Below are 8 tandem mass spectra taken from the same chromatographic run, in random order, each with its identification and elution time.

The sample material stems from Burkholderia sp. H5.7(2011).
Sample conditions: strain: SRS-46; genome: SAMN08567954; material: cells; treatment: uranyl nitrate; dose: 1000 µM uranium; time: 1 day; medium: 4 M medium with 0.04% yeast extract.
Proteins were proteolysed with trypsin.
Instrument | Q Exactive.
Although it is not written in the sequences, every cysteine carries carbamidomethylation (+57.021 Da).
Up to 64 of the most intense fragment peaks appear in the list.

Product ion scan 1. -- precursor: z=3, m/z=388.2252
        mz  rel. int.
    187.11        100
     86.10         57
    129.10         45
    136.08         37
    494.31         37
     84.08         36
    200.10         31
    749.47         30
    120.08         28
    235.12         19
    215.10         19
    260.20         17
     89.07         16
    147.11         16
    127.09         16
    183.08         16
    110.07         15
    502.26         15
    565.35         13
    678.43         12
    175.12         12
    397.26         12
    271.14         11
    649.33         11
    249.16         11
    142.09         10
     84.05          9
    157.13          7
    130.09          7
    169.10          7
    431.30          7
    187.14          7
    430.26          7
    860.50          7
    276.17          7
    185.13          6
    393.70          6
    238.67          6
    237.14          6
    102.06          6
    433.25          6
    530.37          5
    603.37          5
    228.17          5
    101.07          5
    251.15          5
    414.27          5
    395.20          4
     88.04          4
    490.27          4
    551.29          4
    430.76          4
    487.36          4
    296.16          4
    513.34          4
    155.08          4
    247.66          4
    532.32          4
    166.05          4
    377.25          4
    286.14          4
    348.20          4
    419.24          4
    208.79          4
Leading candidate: DVAQALAPHLK - very strong
Fragment matches: 147.11: y1; 260.20: y2; 397.26: y3; 494.31: y4; 247.66: y4++; 565.35: y5; 678.43: y6; 749.47: y7; 215.10: b2; 286.14: b3; 129.10: y1-H2O; 130.09: y1-NH3; 860.50: y8-NH3; 430.76: y8-NH3++; 88.04: a1; 187.11: a2; 157.13: internal AL-CO; 169.10: internal AP; 185.13: internal AL; 200.10: internal AQ; 235.12: internal PH; 251.15: internal HL; 271.14: internal AQA; 348.20: internal PHL; 419.24: internal LAPH; 84.05: Imm-Q-NH3; 84.08: Imm-K-NH3; 86.10: Imm-L/I; 101.07: Imm-Q; 110.07: Imm-H
RT: 32.9 min

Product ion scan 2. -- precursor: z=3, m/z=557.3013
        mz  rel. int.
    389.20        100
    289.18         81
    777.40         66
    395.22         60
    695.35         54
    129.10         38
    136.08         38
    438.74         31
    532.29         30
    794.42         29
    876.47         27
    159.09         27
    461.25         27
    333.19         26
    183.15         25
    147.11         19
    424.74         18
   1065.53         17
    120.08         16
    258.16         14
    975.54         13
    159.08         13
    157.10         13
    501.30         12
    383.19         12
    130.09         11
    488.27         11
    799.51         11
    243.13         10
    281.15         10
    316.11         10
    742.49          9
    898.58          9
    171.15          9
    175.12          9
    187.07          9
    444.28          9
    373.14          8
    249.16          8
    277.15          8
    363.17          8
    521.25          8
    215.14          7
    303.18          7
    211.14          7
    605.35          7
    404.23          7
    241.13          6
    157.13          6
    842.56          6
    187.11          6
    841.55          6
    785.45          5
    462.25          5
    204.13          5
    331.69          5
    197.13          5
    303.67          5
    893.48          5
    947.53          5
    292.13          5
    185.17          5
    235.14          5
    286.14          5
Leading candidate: TRHPIGDVVYAGAWK - very strong
Fragment matches: 147.11: y1; 333.19: y2; 404.23: y3; 461.25: y4; 532.29: y5; 695.35: y6; 794.42: y7; 893.48: y8; 1065.53: y10; 258.16: b2; 395.22: b3; 605.35: b5; 303.18: b5++; 331.69: b6++; 777.40: b7; 389.20: b7++; 876.47: b8; 438.74: b8++; 975.54: b9; 488.27: b9++; 129.10: y1-H2O; 130.09: y1-NH3; 241.13: b2-NH3; 183.15: internal PI-CO; 211.14: internal PI; 286.14: internal IGD; 292.13: internal YAG; 363.17: internal YAGA; 383.19: internal PIGD; 136.08: Imm-Y; 159.09: Imm-W
RT: 37.3 min

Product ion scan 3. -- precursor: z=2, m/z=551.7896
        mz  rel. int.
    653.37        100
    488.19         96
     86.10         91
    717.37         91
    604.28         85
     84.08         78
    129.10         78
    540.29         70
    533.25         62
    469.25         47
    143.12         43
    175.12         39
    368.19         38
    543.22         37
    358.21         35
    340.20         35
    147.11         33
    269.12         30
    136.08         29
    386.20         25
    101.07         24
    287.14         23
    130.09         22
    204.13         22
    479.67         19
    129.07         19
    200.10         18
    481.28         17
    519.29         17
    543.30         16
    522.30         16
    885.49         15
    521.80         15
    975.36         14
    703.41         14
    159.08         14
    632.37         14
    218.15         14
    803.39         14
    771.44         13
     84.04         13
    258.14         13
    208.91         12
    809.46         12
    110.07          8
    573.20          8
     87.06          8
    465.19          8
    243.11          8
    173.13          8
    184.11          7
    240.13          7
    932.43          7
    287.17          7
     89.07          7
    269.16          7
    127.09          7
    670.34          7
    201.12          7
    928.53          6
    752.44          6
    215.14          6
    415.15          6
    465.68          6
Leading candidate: AGTGVIAGGPM(+15.99)R - very strong
Fragment matches: 175.12: y1; 533.25: y5; 604.28: y6; 717.37: y7; 129.07: b2; 287.14: b4; 386.20: b5; 469.25: y5-CH4SO; 540.29: y6-CH4SO; 653.37: y7-CH4SO; 752.44: y8-CH4SO; 809.46: y9-CH4SO; 269.12: b4-H2O; 368.19: b5-H2O; 481.28: b6-H2O; 101.07: a2; 358.21: a5; 240.13: internal TGV-H2O; 258.14: internal TGV; 86.10: Imm-L/I
RT: 24.5 min

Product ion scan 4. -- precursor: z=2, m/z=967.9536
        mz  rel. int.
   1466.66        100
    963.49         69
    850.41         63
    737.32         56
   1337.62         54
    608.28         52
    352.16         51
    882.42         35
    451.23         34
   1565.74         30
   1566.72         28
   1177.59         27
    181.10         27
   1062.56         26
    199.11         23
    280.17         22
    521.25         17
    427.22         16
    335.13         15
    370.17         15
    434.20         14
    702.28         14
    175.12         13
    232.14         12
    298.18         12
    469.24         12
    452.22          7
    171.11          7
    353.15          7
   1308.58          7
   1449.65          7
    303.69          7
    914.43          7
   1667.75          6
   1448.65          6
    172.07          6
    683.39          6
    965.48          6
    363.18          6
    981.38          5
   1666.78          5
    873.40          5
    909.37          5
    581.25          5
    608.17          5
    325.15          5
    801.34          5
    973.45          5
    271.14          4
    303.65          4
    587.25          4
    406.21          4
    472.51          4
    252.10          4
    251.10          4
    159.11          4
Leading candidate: GNPTVECDVLLESGTMGR - very strong
Fragment matches: 175.12: y1; 232.14: y2; 363.18: y3; 521.25: y5; 608.28: y6; 737.32: y7; 850.41: y8; 963.49: y9; 1062.56: y10; 1177.59: y11; 1337.62: y12; 1466.66: y13; 1565.74: y14; 1666.78: y15; 882.42: y16++; 172.07: b2; 370.17: b4; 469.24: b5; 1448.65: y13-H2O; 1449.65: y13-NH3; 252.10: b3-NH3; 352.16: b4-H2O; 451.23: b5-H2O; 581.25: b6-NH3; 171.11: internal PT-CO; 181.10: internal PT-H2O; 199.11: internal PT; 280.17: internal PTV-H2O; 298.18: internal PTV; 427.22: internal PTVE; 587.25: internal PTVEC; 702.28: internal PTVECD
RT: 41.8 min

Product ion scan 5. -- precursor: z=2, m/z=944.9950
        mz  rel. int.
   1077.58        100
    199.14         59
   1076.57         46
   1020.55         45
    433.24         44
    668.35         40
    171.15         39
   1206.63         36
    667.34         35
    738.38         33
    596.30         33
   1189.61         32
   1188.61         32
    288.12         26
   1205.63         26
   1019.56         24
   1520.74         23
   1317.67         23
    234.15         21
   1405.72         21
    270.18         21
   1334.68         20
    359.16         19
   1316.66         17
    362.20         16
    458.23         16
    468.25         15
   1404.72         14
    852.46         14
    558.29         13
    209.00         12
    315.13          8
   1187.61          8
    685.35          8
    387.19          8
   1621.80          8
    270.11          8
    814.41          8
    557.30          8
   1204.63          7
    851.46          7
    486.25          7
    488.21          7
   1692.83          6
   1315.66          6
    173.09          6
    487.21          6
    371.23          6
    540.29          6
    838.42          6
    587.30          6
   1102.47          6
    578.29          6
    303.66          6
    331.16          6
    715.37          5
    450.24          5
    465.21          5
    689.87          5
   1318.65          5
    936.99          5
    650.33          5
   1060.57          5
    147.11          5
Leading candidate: VVATDAQQGPALAAYAQSK - very strong
Fragment matches: 147.11: y1; 234.15: y2; 362.20: y3; 433.24: y4; 596.30: y5; 667.34: y6; 738.38: y7; 851.46: y8; 1019.56: y10; 1076.57: y11; 1204.63: y12; 199.14: b2; 270.18: b3; 371.23: b4; 486.25: b5; 557.30: b6; 685.35: b7; 578.29: y5-H2O; 1187.61: y12-NH3; 1315.66: y13-NH3; 468.25: b5-H2O; 1205.63: b13-NH3; 171.15: a2; 173.09: internal AT; 270.11: internal ATD-H2O; 288.12: internal ATD; 315.13: internal DAQ; 359.16: internal ATDA; 387.19: internal VATD; 1206.63: b13-NH3 iso1
RT: 34.7 min

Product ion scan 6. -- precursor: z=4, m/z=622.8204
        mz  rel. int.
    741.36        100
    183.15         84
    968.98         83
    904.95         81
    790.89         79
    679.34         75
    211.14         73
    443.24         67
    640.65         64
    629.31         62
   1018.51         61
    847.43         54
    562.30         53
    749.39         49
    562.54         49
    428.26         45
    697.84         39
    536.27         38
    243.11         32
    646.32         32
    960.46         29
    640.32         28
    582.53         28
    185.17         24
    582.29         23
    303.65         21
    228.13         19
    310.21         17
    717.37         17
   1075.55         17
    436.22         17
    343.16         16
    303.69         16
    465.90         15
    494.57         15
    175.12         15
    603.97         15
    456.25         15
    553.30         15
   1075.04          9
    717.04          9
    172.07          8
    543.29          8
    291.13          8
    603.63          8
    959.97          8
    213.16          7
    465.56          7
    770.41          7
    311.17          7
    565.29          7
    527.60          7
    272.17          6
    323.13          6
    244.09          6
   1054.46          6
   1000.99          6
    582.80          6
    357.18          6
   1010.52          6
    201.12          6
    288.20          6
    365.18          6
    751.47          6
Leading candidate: AGNPLVQDIVSHWGEWRDGVPR - very strong
Fragment matches: 175.12: y1; 272.17: y2; 428.26: y4; 543.29: y5; 443.24: y7++; 536.27: y9++; 629.31: y10++; 697.84: y11++; 465.56: y11+++; 741.36: y12++; 494.57: y12+++; 790.89: y13++; 527.60: y13+++; 847.43: y14++; 565.29: y14+++; 904.95: y15++; 603.63: y15+++; 968.98: y16++; 646.32: y16+++; 1018.51: y17++; 679.34: y17+++; 1075.04: y18++; 717.04: y18+++; 749.39: y19+++; 562.30: y19++++; 243.11: b3; 959.97: y16-H2O++; 960.46: y16-NH3++; 323.13: b4-NH3; 436.22: b5-NH3; 172.07: internal GN; 183.15: internal PL-CO; 185.17: internal LV-CO; 211.14: internal PL; 213.16: internal LV; 228.13: internal VQ; 244.09: internal QD; 310.21: internal PLV; 343.16: internal VQD; 357.18: internal QDI; 456.25: internal LVQD; 553.30: internal PLVQD; 562.54: y19++++ iso1; 603.97: y15+++ iso1; 717.37: y18+++ iso1; 1075.55: y18++ iso1
RT: 52.4 min

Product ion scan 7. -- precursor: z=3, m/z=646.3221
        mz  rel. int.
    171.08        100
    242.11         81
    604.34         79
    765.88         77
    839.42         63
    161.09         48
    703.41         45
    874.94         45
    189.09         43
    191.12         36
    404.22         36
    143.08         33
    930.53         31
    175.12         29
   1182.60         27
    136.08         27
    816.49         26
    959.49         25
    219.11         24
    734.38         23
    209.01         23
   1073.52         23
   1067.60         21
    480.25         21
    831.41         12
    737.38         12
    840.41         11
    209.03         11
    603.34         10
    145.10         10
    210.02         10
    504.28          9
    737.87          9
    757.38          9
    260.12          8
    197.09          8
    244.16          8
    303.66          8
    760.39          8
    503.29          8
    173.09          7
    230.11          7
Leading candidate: STAFGYQDHNLVTVTQR - very strong
Fragment matches: 175.12: y1; 404.22: y3; 503.29: y4; 604.34: y5; 703.41: y6; 816.49: y7; 930.53: y8; 1067.60: y9; 1182.60: y10; 737.38: y12++; 765.88: y13++; 839.42: y14++; 874.94: y15++; 189.09: b2; 260.12: b3; 757.38: y13-NH3++; 171.08: b2-H2O; 242.11: b3-H2O; 161.09: a2; 145.10: internal TA-CO; 173.09: internal TA; 191.12: internal AF-CO; 219.11: internal AF; 230.11: internal TQ; 136.08: Imm-Y
RT: 36.7 min

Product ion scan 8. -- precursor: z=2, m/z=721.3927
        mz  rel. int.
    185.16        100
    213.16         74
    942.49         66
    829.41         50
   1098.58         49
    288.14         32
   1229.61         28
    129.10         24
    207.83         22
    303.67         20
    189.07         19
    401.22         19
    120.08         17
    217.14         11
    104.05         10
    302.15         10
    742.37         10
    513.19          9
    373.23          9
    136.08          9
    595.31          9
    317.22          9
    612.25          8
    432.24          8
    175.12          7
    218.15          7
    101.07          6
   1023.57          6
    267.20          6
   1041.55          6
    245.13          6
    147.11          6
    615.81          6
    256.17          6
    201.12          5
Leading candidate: VLMGVISFYDVAK - very strong
Fragment matches: 147.11: y1; 218.15: y2; 317.22: y3; 432.24: y4; 595.31: y5; 742.37: y6; 829.41: y7; 942.49: y8; 1041.55: y9; 1098.58: y10; 1229.61: y11; 213.16: b2; 401.22: b4; 129.10: y1-H2O; 201.12: y2-NH3; 185.16: a2; 373.23: a4; 189.07: internal MG; 288.14: internal MGV; 302.15: internal LMG; 513.19: internal SFYD; 104.05: Imm-M; 120.08: Imm-F; 136.08: Imm-Y
RT: 51.6 min